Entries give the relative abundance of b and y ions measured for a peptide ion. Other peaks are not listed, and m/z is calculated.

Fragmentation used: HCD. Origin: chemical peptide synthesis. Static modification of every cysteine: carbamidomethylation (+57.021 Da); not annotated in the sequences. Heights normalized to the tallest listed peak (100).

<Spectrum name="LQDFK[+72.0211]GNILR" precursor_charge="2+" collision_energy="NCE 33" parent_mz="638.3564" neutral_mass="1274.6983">
<mz>175.119 242.150 288.203 357.177 386.737 401.287 460.272 504.245 515.330 572.352 772.468 919.536 988.510 1034.563 1162.621</mz>
<intensity>23 21 11 14 2 7 4 1 4 45 27 33 1 100 7</intensity>
<annotation>"y1" "b2" "y2" "b3" "y6 2+" "y3" "y7 2+" "b4" "y4" "y5" "y6" "y7" "b8" "y8" "y9"</annotation>
</Spectrum>

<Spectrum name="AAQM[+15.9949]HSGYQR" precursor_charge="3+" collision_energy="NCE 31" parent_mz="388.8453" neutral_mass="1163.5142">
<mz>136.074 143.081 175.119 233.624 271.140 278.121 303.178 305.651 321.637 374.180 418.175 447.698 466.241 495.709 511.727 523.262 547.246 555.234 610.294 642.266 699.288 747.353 894.389</mz>
<intensity>12 100 31 2 2 4 23 2 1 39 2 49 13 5 24 51 90 2 86 1 1 61 10</intensity>
<annotation>"imm. Y" "b2" "y1" "y3 2+" "b3" "b5 2+" "y2" "y5 2+" "b6 2+" "y6 2+" "b4" "y7 2+" "y3" "b9 2+" "y8 2+" "y4" "y9 2+" "b5" "y5" "b6" "b7" "y6" "y7"</annotation>
</Spectrum>

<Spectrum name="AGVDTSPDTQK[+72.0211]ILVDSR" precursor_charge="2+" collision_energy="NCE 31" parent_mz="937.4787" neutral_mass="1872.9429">
<mz>129.066 175.119 228.134 262.151 343.161 377.178 444.209 476.246 531.241 566.322 589.330 623.836 628.294 643.317 672.362 702.414 715.878 844.368 901.960 902.531 1030.589 1131.637 1172.543 1246.664 1285.627 1343.717 1430.749 1531.796 1646.823</mz>
<intensity>2 14 17 56 23 43 12 14 17 1 44 1 2 1 36 20 4 1 1 12 15 14 3 7 1 100 25 11 1</intensity>
<annotation>"b2" "y1" "b3" "y2" "b4" "y3" "b5" "y4" "b6" "y9 2+" "y5" "y10 2+" "b7" "b12 2+" "y11 2+" "y6" "y12 2+" "b9" "y16 2+" "y7" "y8" "y9" "b11" "y10" "b12" "y11" "y12" "y13" "y14"</annotation>
</Spectrum>

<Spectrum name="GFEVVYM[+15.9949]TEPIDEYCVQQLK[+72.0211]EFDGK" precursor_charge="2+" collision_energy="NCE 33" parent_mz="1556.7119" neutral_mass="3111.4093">
<mz>147.113 204.134 205.097 319.161 334.140 433.208 466.230 532.277 595.272 695.340 795.388 842.375 908.472 943.423 1036.531 1072.466 1164.589 1263.658</mz>
<intensity>4 37 53 29 100 88 50 35 52 13 60 6 43 8 20 4 38 16</intensity>
<annotation>"y1" "y2" "b2" "y3" "b3" "b4" "y4" "b5" "y5" "b6" "y6" "b7" "y7" "b8" "y8" "b9" "y9" "y10"</annotation>
</Spectrum>

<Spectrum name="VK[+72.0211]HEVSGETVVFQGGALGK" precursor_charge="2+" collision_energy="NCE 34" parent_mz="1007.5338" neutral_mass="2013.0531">
<mz>147.113 204.134 300.192 317.218 437.251 445.277 502.298 566.293 630.357 665.362 752.394 777.425 857.942 876.494 938.458 975.562 1039.505 1076.610 1138.574 1237.642 1262.674 1349.706 1448.774 1577.817 1714.876</mz>
<intensity>35 55 30 33 100 14 67 92 19 50 13 66 18 38 38 13 22 25 27 25 20 48 28 18 21</intensity>
<annotation>"y1" "y2" "b2" "y3" "b3" "y5" "y6" "b4" "y7" "b5" "b6" "y8" "y17 2+" "y9" "b8" "y10" "b9" "y11" "b10" "b11" "y13" "y14" "y15" "y16" "y17"</annotation>
</Spectrum>

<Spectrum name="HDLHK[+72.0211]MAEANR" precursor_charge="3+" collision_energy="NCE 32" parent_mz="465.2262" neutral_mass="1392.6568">
<mz>127.050 175.119 252.122 253.093 289.162 352.180 360.199 417.700 446.221 489.242 503.236 514.751 517.740 553.258 560.279 571.293 610.280 628.806 691.319 703.352 834.393 891.435</mz>
<intensity>2 39 12 11 6 100 15 15 26 27 8 11 3 6 61 9 1 9 35 10 3 6</intensity>
<annotation>"b2 2+" "y1" "b4 2+" "b2" "y2" "b5 2+" "y3" "b6 2+" "y7 2+" "y4" "b4" "y8 2+" "b8 2+" "b9 2+" "y5" "y9 2+" "b10 2+" "y10 2+" "y6" "b5" "b6" "y7"</annotation>
</Spectrum>

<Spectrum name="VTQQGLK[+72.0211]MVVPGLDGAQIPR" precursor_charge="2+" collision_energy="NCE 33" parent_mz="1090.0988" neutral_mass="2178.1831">
<mz>175.119 201.123 272.172 329.182 385.256 457.241 513.314 514.262 627.346 627.350 641.373 756.400 827.462 926.505 958.503 1023.558 1040.565 1057.571 1122.627 1221.695 1352.735 1552.852 1665.936 1722.957 1851.016</mz>
<intensity>8 2 10 3 2 2 2 4 5 5 34 4 4 5 5 100 1 3 36 26 29 19 4 9 1</intensity>
<annotation>"y1" "b2" "y2" "b3" "y3" "b4" "y4" "b5" "b6" "b11 2+" "y6" "y7" "b7" "y9" "b8" "y10" "y19 2+" "b9" "y11" "y12" "y13" "y14" "y15" "y16" "y17"</annotation>
</Spectrum>

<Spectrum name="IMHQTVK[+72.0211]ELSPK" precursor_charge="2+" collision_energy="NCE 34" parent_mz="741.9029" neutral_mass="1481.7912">
<mz>147.113 244.166 245.132 331.198 382.191 444.282 455.744 510.249 520.266 573.324 611.297 619.841 685.361 710.365 773.440 872.509 910.482 973.556 1039.524 1101.615 1152.608 1238.674 1239.640 1369.714</mz>
<intensity>15 100 4 40 56 14 2 14 2 12 7 82 13 12 25 17 11 63 24 57 8 25 18 3</intensity>
<annotation>"y1" "y2" "b2" "y3" "b3" "y4" "b7 2+" "b4" "b8 2+" "y5" "b5" "y10 2+" "y11 2+" "b6" "y6" "y7" "b7" "y8" "b8" "y9" "b9" "y10" "b10" "y11"</annotation>
</Spectrum>

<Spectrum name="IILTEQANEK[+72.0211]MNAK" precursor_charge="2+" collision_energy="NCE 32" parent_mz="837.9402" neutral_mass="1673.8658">
<mz>147.113 218.150 227.175 332.193 340.259 441.307 463.233 553.269 617.790 663.349 668.314 672.347 764.887 792.392 906.435 977.472 1105.531 1212.647 1234.573 1335.621 1448.705 1561.789</mz>
<intensity>24 10 100 19 10 10 17 1 2 19 2 2 1 15 27 29 12 1 25 21 16 1</intensity>
<annotation>"y1" "y2" "b2" "y3" "b3" "b4" "y4" "y9 2+" "y10 2+" "y5" "y11 2+" "b11 2+" "b13 2+" "y6" "y7" "y8" "y9" "b10" "y10" "y11" "y12" "y13"</annotation>
</Spectrum>

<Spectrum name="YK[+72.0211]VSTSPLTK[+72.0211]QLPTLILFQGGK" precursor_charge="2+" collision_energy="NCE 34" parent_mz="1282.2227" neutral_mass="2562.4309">
<mz>261.156 364.187 389.214 463.255 536.283 550.287 649.367 875.535 1073.635 1186.719</mz>
<intensity>33 100 25 31 30 9 33 10 67 22</intensity>
<annotation>"y3" "b2" "y4" "b3" "y5" "b4" "y6" "y8" "y10" "y11"</annotation>
</Spectrum>

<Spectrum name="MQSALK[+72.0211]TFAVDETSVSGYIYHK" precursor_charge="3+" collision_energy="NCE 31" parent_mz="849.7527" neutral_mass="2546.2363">
<mz>147.113 260.106 284.172 347.138 416.715 418.175 447.235 525.768 560.319 697.337 723.382 780.404 784.883 791.377 832.423 867.436 884.427 979.492 1008.999 1053.536 1154.584 1208.605 1283.627 1398.654 1497.722 1715.828</mz>
<intensity>45 82 34 49 7 31 35 12 7 20 4 42 42 4 15 87 6 100 20 33 21 9 13 72 25 7</intensity>
<annotation>"y1" "b2" "y2" "b3" "b7 2+" "b4" "y3" "b9 2+" "y4" "b12 2+" "y5" "y6" "y14 2+" "b14 2+" "b7" "y7" "b16 2+" "b8" "y17 2+" "y9" "y10" "y21 2+" "y11" "y12" "y13" "y15"</annotation>
</Spectrum>

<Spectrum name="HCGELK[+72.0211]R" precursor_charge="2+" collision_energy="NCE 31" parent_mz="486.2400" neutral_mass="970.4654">
<mz>175.119 355.118 375.235 488.319 617.362 674.383</mz>
<intensity>27 54 5 12 6 100</intensity>
<annotation>"y1" "b3" "y2" "y3" "y4" "y5"</annotation>
</Spectrum>

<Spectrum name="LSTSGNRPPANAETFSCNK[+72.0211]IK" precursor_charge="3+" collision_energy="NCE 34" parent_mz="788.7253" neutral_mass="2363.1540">
<mz>147.113 201.123 260.197 648.321 716.369 772.379</mz>
<intensity>6 5 3 2 3 100</intensity>
<annotation>"y1" "b2" "y2" "b13 2+" "b7" "b15 2+"</annotation>
</Spectrum>